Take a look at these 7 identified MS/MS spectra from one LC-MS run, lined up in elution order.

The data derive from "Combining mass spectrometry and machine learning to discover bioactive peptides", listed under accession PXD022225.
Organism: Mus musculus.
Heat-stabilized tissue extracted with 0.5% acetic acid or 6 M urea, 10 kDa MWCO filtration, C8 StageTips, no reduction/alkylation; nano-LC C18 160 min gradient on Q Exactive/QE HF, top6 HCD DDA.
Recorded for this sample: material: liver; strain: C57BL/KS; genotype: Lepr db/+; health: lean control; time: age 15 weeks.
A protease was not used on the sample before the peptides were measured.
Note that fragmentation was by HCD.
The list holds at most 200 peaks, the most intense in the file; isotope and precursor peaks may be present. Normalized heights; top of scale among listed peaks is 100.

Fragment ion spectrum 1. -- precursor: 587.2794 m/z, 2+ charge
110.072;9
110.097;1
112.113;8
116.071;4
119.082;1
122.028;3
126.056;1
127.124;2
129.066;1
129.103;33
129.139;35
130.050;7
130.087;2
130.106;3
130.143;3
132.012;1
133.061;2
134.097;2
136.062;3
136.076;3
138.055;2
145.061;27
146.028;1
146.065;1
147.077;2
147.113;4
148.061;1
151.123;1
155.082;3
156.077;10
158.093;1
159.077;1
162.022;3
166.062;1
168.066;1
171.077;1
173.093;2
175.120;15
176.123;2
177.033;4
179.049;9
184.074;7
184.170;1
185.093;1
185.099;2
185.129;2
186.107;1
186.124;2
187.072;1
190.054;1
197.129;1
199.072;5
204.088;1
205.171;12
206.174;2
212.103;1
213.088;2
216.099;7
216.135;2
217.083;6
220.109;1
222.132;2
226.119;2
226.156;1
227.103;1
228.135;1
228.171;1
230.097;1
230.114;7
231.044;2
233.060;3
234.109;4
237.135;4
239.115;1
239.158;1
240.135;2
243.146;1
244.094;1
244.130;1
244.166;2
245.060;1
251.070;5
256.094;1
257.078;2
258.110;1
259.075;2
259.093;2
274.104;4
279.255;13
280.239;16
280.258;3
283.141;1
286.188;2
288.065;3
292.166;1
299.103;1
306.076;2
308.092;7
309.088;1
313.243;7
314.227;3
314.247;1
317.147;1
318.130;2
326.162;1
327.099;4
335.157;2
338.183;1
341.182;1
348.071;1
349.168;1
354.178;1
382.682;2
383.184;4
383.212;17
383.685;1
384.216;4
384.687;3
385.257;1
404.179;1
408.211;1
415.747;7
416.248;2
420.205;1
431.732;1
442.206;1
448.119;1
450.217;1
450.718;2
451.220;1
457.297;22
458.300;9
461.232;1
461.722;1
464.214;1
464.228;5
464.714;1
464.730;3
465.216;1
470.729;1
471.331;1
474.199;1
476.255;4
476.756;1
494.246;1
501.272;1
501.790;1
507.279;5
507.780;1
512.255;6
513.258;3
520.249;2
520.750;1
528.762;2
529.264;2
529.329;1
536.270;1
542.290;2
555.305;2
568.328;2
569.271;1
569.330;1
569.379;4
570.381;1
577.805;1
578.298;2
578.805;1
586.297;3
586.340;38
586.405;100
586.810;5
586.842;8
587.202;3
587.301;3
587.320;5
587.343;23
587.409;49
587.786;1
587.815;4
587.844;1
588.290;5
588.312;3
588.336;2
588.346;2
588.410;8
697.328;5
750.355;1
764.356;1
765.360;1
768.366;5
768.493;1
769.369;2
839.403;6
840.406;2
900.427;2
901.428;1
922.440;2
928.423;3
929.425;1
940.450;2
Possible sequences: {"VHTGSSGAAATQS": 0.90}
Mass error: +1.8 ppm
Intensity explained: 9%
Precursor neutral mass: 1172.544 Da
Ions assigned: 110.072: immonium H, 216.099: y2-H2O, 217.083: y2-NH3, 234.109: y2, 237.135: b2, 317.147: y3-H2O, 318.130: y3-NH3, 335.157: y3, 338.183: b3, 349.168: b8^2, 384.687: b9^2, 420.205: b10^2, 461.722: b11-H2O^2, 464.228: b5-H2O, 470.729: b11^2, 569.271: b6, 697.328: b8, 750.355: b9-H2O, 768.366: b9, 769.369: b9 iso1, 839.403: b10, 840.406: b10 iso1, 922.440: b11-H2O, 940.450: b11

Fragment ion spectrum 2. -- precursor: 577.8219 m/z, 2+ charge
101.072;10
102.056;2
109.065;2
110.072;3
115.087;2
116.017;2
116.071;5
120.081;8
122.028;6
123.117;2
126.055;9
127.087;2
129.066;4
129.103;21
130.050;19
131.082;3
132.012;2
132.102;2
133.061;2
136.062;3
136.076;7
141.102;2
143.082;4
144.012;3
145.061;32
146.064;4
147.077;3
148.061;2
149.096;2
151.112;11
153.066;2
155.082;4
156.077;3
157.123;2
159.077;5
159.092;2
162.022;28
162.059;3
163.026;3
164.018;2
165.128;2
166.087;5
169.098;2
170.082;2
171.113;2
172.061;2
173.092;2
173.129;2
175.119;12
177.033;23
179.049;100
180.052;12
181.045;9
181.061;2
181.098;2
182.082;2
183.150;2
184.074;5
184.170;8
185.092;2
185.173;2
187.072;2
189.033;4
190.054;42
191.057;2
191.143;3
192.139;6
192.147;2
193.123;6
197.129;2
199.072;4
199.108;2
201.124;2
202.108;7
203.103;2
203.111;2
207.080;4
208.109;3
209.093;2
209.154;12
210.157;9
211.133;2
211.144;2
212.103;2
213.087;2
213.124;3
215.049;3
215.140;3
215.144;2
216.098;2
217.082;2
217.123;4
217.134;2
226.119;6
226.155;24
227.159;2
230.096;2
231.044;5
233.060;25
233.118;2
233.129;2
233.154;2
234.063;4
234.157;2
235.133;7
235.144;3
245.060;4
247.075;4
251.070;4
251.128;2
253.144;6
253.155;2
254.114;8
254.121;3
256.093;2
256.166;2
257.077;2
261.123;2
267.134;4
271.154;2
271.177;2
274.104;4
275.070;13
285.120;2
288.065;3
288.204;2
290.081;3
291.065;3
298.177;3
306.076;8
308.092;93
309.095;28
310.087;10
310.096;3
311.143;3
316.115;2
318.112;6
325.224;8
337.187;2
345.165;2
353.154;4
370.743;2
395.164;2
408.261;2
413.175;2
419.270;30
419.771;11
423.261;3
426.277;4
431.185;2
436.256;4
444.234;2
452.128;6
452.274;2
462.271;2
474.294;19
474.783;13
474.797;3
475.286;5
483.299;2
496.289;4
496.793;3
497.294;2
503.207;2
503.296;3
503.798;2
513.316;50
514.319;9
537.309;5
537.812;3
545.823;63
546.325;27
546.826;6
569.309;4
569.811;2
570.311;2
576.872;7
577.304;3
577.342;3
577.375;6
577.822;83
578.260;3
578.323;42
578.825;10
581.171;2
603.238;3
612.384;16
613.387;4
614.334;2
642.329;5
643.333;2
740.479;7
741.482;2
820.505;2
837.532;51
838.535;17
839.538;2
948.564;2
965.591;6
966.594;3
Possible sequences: {"[Acetyl]-M[Oxidation]QPKVPQLR": 0.99}
Mass error: +1.3 ppm
Intensity explained: 39%
Precursor neutral mass: 1153.629 Da
Ions assigned: 101.072: immonium Q, 162.059: a1, 175.119: y1, 190.054: b1, 191.057: b1 iso1, 254.114: b2-CH4SO, 271.177: y2-NH3, 288.204: y2, 318.112: b2, 325.224: internal-PKV, 370.743: y6^2, 419.270: y7^2, 419.771: y7^2 iso1, 474.783: y8-NH3^2, 475.286: y8-NH3^2 iso1, 483.299: y8^2, 496.289: y4-NH3, 497.294: y4-NH3 iso1, 513.316: y4, 514.319: y4 iso1, 545.823: p-CH4SO^2, 546.325: p-CH4SO^2 iso1, 546.826: p-CH4SO^2 iso2, 569.309: p-NH3^2, 569.811: p-NH3^2 iso1, 570.311: p-NH3^2 iso2, 577.822: p^2, 578.323: p^2 iso1, 578.825: p^2 iso2, 612.384: y5, 613.387: y5 iso1, 614.334: a5, 642.329: b5, 643.333: b5 iso1, 740.479: y6, 741.482: y6 iso1, 820.505: y7-NH3, 837.532: y7, 838.535: y7 iso1, 839.538: y7 iso2, 948.564: y8-NH3, 965.591: y8, 966.594: y8 iso1

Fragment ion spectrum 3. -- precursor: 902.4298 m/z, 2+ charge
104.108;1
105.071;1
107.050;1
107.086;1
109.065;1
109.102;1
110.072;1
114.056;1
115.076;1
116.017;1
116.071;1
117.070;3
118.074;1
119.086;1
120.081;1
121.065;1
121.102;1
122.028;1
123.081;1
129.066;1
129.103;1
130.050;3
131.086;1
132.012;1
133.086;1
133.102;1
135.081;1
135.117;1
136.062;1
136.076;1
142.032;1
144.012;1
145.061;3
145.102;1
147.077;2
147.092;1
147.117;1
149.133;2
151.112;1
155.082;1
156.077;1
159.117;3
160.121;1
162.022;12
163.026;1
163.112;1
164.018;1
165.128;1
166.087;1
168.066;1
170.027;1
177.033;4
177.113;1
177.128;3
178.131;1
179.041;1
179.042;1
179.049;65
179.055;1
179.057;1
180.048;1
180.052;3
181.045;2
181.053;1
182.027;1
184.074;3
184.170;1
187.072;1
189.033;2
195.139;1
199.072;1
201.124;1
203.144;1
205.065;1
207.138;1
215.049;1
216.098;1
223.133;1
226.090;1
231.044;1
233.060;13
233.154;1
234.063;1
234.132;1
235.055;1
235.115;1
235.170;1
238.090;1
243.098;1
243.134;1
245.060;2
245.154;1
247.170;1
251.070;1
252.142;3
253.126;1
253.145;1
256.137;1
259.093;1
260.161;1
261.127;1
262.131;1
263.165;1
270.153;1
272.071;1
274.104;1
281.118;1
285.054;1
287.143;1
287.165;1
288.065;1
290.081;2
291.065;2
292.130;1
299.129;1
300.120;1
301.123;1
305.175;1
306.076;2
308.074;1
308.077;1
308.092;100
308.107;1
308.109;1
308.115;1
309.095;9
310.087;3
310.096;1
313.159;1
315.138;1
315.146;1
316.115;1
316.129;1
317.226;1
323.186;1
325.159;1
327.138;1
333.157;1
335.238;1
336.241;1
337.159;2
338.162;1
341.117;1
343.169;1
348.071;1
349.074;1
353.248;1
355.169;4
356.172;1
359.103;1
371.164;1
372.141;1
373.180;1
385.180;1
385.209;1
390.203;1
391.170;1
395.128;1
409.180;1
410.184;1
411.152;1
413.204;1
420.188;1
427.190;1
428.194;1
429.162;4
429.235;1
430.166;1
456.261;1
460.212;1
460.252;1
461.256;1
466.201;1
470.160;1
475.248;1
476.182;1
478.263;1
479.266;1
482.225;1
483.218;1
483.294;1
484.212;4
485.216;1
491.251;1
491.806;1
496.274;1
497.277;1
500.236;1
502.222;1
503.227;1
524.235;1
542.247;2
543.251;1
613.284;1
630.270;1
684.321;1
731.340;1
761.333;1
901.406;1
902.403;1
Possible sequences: {"[Acetyl]-AEEGIAAGGVM[Oxidation]DVNTALQ": 0.90}
Mass error: +5.2 ppm
Intensity explained: 5%
Precursor neutral mass: 1802.845 Da
Ions assigned: 114.056: b1, 129.066: y1-H2O, 130.050: y1-NH3, 147.077: y1, 243.098: b2, 243.134: y2-NH3, 260.161: y2, 372.141: b3, 411.152: b4-H2O, 429.162: b4, 430.166: b4 iso1, 524.235: b5-H2O, 542.247: b5, 543.251: b5 iso1, 613.284: b6, 684.321: b7

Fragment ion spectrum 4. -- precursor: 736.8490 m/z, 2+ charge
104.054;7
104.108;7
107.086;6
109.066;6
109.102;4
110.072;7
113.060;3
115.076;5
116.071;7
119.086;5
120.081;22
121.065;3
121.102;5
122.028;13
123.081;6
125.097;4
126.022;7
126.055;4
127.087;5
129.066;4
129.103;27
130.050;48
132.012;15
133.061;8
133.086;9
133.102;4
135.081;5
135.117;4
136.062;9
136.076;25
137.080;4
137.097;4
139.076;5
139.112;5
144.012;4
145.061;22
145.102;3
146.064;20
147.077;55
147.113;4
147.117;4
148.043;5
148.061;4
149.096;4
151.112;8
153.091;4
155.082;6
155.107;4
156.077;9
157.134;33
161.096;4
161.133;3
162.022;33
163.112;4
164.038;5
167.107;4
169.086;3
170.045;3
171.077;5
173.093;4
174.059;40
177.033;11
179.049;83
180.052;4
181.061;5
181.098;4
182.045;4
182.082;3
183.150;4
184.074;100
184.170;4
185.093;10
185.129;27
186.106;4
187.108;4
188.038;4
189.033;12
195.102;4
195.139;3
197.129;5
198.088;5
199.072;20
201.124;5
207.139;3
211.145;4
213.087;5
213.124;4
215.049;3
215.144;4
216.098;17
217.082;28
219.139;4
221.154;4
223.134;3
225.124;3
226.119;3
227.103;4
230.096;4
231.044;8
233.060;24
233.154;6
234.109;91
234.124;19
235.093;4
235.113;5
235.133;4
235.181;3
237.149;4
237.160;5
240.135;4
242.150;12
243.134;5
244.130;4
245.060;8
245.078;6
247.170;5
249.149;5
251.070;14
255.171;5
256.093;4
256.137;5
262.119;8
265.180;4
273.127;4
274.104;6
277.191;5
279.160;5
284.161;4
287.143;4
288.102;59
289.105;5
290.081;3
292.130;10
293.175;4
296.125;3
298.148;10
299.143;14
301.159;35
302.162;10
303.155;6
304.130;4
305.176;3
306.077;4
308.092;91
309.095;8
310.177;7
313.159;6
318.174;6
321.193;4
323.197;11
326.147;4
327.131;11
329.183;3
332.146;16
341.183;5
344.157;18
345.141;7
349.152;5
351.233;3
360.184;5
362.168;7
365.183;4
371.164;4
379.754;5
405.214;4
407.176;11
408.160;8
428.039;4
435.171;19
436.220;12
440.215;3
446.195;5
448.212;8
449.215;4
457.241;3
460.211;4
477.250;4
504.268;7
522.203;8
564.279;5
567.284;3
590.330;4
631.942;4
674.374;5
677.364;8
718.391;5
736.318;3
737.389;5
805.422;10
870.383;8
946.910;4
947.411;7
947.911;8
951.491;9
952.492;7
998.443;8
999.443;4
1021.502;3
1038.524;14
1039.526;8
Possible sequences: {"[Acetyl]-MNFSGKYQLQSQ": 0.99}
Mass error: +4.7 ppm
Intensity explained: 30%
Precursor neutral mass: 1471.683 Da
Ions assigned: 104.054: immonium M, 120.081: immonium F, 129.066: y1-H2O, 130.050: y1-NH3, 136.076: immonium Y, 137.080: immonium Y iso1, 147.077: y1, 174.059: b1, 216.098: y2-H2O, 217.082: y2-NH3, 234.109: y2, 235.113: y2 iso1, 288.102: b2, 289.105: b2 iso1, 292.130: internal-FSG, 329.183: internal-LQS, 344.157: y3-H2O, 345.141: y3-NH3, 349.152: internal-NFS, 362.168: y3, 405.214: internal-YQL, 407.176: a3, 435.171: b3, 436.220: internal-SGKY, 457.241: y4-H2O, 477.250: internal-GKYQ, 522.203: b4, 870.383: b7, 951.491: y8, 952.492: y8 iso1, 998.443: b8, 999.443: b8 iso1, 1021.502: y9-NH3, 1038.524: y9, 1039.526: y9 iso1

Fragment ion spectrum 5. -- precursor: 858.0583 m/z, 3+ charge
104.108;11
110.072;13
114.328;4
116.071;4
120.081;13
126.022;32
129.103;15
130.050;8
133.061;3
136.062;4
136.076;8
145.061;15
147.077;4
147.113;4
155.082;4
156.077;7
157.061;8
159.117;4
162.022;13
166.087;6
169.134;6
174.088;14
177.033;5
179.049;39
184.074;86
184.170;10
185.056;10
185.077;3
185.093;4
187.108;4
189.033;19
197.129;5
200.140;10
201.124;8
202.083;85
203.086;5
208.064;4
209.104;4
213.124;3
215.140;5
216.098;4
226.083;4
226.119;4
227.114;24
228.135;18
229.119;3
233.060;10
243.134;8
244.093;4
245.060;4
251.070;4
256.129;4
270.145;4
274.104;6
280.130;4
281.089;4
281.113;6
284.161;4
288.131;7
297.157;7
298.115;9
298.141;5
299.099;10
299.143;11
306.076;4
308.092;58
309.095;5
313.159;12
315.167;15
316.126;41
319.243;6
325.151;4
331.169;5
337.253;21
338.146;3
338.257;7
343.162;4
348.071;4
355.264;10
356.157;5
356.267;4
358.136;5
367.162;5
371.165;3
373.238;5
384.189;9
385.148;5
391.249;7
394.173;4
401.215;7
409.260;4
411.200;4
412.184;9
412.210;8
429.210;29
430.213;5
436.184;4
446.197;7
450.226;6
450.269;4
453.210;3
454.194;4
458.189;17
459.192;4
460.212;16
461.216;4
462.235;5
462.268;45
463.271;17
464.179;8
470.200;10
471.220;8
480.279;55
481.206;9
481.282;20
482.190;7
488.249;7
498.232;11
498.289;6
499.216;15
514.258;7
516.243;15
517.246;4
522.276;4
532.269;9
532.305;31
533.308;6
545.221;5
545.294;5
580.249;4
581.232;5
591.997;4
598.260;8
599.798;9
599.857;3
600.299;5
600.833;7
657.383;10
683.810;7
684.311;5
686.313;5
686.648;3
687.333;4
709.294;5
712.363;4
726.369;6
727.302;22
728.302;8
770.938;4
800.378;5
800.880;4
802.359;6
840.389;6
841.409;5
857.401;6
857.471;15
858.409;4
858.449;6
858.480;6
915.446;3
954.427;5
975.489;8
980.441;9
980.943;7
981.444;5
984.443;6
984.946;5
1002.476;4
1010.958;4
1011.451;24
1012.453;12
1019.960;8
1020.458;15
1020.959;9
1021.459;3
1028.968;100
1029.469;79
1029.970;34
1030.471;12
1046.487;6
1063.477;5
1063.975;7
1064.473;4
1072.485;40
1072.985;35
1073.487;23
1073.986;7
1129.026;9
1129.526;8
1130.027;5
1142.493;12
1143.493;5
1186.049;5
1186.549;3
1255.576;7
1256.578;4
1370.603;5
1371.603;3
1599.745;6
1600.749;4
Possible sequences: {"NSNLSPGTSDTKDLMGNIEQNEHA": 0.99}
Mass error: +0.9 ppm
Intensity explained: 54%
Precursor neutral mass: 2571.153 Da
Ions assigned: 110.072: immonium H, 155.082: internal-PG, 174.088: a2, 184.074: b2-H2O, 185.056: b2-NH3, 185.077: b2-H2O iso1, 185.093: internal-SP, 200.140: internal-NL-CO, 201.124: internal-LS, 202.083: b2, 203.086: b2 iso1, 209.104: y2-H2O, 215.140: internal-IE-CO, 216.098: internal-NE-CO, 226.083: internal-NE-H2O, 227.114: y2, 228.135: internal-NL, 229.119: internal-DL, 243.134: internal-IE, 244.093: internal-NE, 256.129: internal-PGT, 288.131: a3, 297.157: internal-SNL-H2O, 298.115: b3-H2O, 299.099: b3-NH3, 315.167: internal-SNL, 316.126: b3, 338.146: y3-H2O, 343.162: internal-SPGT, 356.157: y3, 401.215: a4, 411.200: b4-H2O, 412.184: b4-NH3, 429.210: b4, 430.213: b4 iso1, 458.189: internal-PGTSD, 459.192: internal-PGTSD iso1, 470.200: y4, 488.249: a5, 498.232: b5-H2O, 499.216: b5-NH3, 516.243: b5, 517.246: b5 iso1, 580.249: y5-H2O, 581.232: y5-NH3, 598.260: y5, 709.294: y6-H2O, 727.302: y6, 728.302: y6 iso1, 800.378: y14^2, 800.880: y14^2 iso1, 840.389: y7, 954.427: y8, 980.441: y18^2, 980.943: y18^2 iso1, 981.444: y18^2 iso2, 1011.451: y9, 1012.453: y9 iso1, 1019.960: y19-H2O^2, 1020.458: y19-NH3^2, 1020.959: y19-NH3^2 iso1, 1021.459: y19-NH3^2 iso2, 1028.968: y19^2, 1029.469: y19^2 iso1, 1029.970: y19^2 iso2, 1030.471: y19^2 iso3, 1063.477: y20-H2O^2, 1063.975: y20-H2O^2 iso1, 1064.473: y20-H2O^2 iso2, 1072.485: y20^2, 1072.985: y20^2 iso1, 1073.487: y20^2 iso2, 1073.986: y20^2 iso3, 1129.026: y21^2, 1129.526: y21^2 iso1, 1130.027: y21^2 iso2, 1142.493: y10, 1143.493: y10 iso1, 1186.049: y22^2, 1186.549: y22^2 iso1, 1255.576: y11, 1256.578: y11 iso1, 1370.603: y12, 1371.603: y12 iso1, 1599.745: y14, 1600.749: y14 iso1

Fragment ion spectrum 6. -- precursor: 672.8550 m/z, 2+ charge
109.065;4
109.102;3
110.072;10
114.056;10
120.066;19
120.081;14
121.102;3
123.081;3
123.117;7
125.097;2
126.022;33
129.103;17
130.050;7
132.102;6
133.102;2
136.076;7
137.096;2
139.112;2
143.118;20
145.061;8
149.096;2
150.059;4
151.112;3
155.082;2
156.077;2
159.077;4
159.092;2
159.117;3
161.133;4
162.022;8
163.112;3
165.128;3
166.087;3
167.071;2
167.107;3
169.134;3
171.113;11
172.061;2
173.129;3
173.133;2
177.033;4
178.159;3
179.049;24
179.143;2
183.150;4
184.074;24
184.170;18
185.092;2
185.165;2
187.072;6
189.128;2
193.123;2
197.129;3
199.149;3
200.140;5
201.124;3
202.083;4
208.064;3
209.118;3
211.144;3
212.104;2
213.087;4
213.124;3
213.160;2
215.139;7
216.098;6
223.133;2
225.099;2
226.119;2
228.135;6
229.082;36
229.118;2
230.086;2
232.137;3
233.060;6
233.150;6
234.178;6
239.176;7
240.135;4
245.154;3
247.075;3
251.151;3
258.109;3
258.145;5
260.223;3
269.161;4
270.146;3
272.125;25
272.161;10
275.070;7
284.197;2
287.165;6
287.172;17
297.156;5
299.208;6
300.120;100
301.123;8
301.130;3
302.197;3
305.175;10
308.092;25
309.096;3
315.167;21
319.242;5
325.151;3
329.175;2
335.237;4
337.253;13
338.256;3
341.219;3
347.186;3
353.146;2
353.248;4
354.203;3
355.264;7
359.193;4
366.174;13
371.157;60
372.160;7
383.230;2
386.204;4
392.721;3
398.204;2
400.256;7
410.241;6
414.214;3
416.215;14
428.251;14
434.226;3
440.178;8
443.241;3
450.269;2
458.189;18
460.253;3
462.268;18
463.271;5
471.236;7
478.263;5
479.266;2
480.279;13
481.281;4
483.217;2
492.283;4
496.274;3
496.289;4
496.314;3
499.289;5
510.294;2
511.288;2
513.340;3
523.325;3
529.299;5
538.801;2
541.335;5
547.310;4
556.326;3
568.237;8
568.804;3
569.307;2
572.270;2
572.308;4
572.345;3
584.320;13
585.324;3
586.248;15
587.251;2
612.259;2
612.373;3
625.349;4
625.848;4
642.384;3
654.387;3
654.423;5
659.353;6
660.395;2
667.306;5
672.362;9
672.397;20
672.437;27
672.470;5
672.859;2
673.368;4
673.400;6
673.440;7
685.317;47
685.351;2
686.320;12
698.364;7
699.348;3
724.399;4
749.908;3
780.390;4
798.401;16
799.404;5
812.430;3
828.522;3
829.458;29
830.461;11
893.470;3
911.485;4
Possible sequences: {"[Acetyl]-ADAASQVLLGSGLT": 0.99}
Mass error: +1.6 ppm
Intensity explained: 40%
Precursor neutral mass: 1343.695 Da
Ions assigned: 114.056: b1, 120.066: y1, 184.074: internal-GSG-H2O, 202.083: internal-GSG, 215.139: y2-H2O, 229.082: b2, 230.086: b2 iso1, 233.150: y2, 240.135: internal-LGS-H2O, 258.109: internal-DAA, 258.145: internal-LGS, 272.125: a3, 272.161: y3-H2O, 284.197: internal-LLG, 297.156: internal-SQV-H2O, 300.120: b3, 301.123: b3 iso1, 315.167: internal-SQV, 341.219: internal-QVL, 353.146: b4-H2O, 359.193: y4-H2O, 371.157: b4, 372.160: b4 iso1, 386.204: internal-ASQV, 416.215: y5-H2O, 428.251: internal-SQVL, 434.226: y5, 440.178: b5-H2O, 458.189: b5, 529.299: y6-H2O, 547.310: y6, 568.237: b6-H2O, 586.248: b6, 587.251: b6 iso1, 642.384: y7-H2O, 660.395: y7, 667.306: b7-H2O, 672.859: p^2, 685.317: b7, 686.320: b7 iso1, 780.390: b8-H2O, 798.401: b8, 799.404: b8 iso1, 893.470: b9-H2O, 911.485: b9

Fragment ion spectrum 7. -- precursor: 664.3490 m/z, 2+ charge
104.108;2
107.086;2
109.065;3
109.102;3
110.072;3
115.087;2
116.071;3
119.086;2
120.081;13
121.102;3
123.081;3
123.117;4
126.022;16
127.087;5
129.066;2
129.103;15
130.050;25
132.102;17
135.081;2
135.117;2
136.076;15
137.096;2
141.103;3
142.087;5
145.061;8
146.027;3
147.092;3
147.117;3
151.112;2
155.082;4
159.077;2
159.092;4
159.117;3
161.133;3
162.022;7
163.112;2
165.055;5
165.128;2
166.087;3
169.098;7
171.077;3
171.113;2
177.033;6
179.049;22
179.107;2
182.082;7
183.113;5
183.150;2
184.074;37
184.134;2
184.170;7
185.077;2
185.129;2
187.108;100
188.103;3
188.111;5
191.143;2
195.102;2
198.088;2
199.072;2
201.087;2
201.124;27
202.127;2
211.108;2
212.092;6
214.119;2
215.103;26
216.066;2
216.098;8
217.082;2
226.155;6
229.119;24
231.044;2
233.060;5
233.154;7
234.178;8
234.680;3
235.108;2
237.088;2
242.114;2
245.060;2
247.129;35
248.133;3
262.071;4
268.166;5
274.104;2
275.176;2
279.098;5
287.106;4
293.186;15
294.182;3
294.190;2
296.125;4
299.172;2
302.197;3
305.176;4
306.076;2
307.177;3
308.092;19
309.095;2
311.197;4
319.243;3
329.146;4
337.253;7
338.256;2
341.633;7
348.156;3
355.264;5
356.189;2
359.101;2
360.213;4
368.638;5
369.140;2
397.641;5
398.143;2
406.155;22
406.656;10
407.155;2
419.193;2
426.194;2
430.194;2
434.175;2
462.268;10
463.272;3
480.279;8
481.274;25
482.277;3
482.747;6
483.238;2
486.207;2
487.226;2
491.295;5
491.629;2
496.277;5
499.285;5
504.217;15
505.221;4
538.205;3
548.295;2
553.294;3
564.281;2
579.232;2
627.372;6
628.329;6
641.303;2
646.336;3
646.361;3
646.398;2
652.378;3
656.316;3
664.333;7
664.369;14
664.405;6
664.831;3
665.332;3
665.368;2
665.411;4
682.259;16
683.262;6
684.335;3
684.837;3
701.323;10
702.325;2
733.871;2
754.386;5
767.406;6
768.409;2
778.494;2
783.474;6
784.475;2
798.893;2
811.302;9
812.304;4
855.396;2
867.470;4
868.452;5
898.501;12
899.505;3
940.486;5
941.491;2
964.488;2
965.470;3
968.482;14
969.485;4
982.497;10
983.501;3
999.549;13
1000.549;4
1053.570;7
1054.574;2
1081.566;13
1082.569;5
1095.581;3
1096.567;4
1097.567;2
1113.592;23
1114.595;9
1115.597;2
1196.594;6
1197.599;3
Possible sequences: {"DVNTDRPGLLDL": 0.99}
Mass error: +4.1 ppm
Intensity explained: 33%
Precursor neutral mass: 1326.683 Da
Ions assigned: 132.102: y1, 187.108: a2, 188.111: a2 iso1, 215.103: b2, 229.119: y2-H2O, 247.129: y2, 248.133: y2 iso1, 268.166: internal-PGL, 329.146: b3, 360.213: y3, 419.193: b8-H2O^2, 430.194: b4, 487.226: internal-NTDR, 496.277: internal-PGLLD, 548.295: y10-H2O^2, 627.372: y6, 701.323: b6, 702.325: b6 iso1, 783.474: y7, 784.475: y7 iso1, 855.396: b8, 898.501: y8, 899.505: y8 iso1, 940.486: a9, 941.491: a9 iso1, 968.482: b9, 969.485: b9 iso1, 999.549: y9, 1000.549: y9 iso1, 1053.570: a10, 1054.574: a10 iso1, 1081.566: b10, 1082.569: b10 iso1, 1095.581: y10-H2O, 1096.567: y10-NH3, 1097.567: y10-NH3 iso1, 1113.592: y10, 1114.595: y10 iso1, 1115.597: y10 iso2, 1196.594: b11, 1197.599: b11 iso1